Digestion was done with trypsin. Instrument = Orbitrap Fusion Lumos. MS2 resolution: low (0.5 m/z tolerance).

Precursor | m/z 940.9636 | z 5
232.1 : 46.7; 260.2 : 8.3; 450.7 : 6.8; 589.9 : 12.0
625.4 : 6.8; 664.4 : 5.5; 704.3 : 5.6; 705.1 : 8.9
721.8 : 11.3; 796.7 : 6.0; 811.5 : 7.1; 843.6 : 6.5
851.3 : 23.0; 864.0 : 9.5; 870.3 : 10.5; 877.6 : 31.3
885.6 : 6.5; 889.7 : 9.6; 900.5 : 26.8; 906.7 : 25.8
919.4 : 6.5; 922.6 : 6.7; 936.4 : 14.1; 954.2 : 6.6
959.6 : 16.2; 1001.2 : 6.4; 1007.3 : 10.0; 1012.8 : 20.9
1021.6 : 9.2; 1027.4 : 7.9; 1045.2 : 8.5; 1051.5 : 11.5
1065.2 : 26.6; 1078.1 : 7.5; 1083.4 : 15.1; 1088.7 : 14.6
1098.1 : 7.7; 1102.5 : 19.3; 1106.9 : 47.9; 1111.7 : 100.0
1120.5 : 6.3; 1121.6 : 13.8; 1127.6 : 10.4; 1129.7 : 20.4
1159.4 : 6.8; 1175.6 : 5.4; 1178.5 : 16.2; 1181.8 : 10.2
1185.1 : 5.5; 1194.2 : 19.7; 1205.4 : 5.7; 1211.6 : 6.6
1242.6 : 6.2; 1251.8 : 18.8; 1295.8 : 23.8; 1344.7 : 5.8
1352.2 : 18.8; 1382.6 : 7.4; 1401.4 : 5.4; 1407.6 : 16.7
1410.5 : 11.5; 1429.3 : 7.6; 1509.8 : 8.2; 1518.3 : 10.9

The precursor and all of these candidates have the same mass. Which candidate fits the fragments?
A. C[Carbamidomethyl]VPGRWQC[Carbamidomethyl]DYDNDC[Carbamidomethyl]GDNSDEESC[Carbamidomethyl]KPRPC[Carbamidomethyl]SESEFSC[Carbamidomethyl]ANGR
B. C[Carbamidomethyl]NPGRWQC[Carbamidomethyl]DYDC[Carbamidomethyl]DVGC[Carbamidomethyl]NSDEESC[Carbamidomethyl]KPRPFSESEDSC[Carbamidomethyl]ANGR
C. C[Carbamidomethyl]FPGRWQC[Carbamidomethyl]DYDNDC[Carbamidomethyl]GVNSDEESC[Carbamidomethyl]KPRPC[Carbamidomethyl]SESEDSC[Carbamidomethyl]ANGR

A, which is C[Carbamidomethyl]VPGRWQC[Carbamidomethyl]DYDNDC[Carbamidomethyl]GDNSDEESC[Carbamidomethyl]KPRPC[Carbamidomethyl]SESEFSC[Carbamidomethyl]ANGR. How many b and y ions match? 22 for A, 10 for B and 6 for C.

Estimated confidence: 0.99
Annotation:
232.1,y2+
260.2,b2+
664.4,y6+
796.7,y20+++
811.5,y7+
864.0,y22+++
877.6,y15++
1021.6,y17++
1065.2,y18++
1120.5,y19-H2O++
1129.7,y19++
1159.4,b9+
1181.8,y30+++
1185.1,y20-H2O++
1194.2,y20++
1242.6,y21-H2O++
1251.8,y21++
1352.2,y23++
1410.5,b23++
1509.8,b38+++ or y26-NH3++
1518.3,y26++